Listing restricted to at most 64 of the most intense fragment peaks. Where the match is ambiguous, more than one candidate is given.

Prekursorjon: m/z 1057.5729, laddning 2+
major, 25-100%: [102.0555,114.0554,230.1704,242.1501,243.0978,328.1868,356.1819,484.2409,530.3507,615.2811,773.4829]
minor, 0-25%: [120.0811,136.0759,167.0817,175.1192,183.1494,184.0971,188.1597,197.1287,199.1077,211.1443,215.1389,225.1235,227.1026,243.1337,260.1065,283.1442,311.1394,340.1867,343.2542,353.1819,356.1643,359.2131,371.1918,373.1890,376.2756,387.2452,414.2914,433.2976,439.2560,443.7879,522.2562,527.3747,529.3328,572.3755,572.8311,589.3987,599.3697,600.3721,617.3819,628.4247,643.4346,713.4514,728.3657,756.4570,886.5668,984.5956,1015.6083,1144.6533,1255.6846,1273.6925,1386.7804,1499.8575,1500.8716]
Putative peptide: [Acetyl]-AELQMLLEEEIPSGK[TMT6plex]R (almost certain, 99%)
Precursor error: +1.0 ppm
Share of listed intensity explained: 74%
From protein: Abl interactor 1 (Abi1, Q8CBW3)
Organism: Mus musculus
Observed mass: 2113.131 Da
Fragment assignments:
243.0978 b2
356.1819 b3
230.1704 intact tag
114.0554 b1
484.2409 b4
615.2811 b5
773.4829 y5
328.1868 a3
102.0555 immonium E
242.1501 internal LQ
756.4570 y5-NH3
886.5668 y6
175.1192 y1
225.1235 internal EL-H2O
340.1867 internal EIP
1386.7804 y10
1144.6533 y8
1273.6925 y9
728.3657 b6
243.1337 internal EL
353.1819 internal ELQ-H2O
371.1918 internal ELQ
260.1065 internal QM
373.1890 internal LQM
1015.6083 y7
572.8311 y8++
211.1443 internal IP
183.1494 internal IP-CO
1500.8716 y11 iso1
1499.8575 y11
599.3697 internal PSGK[TMT6plex]
215.1389 internal EL-CO
1255.6846 y9-H2O
589.3987 y3
572.3755 y3-NH3

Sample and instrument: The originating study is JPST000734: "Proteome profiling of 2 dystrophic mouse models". Sampled organism(s): Mus musculus. Conditions of this sample: strain: C57BL/6 background; material: tibialis anterior muscle; health: mixed: healthy and Duchenne muscular dystrophy models; multiplexed genotypes: wild type, mdx, mdx52 (3 mice each); fraction: IEF fraction 24. The proteins were cleaved with trypsin. Acquired on Q Exactive with HCD.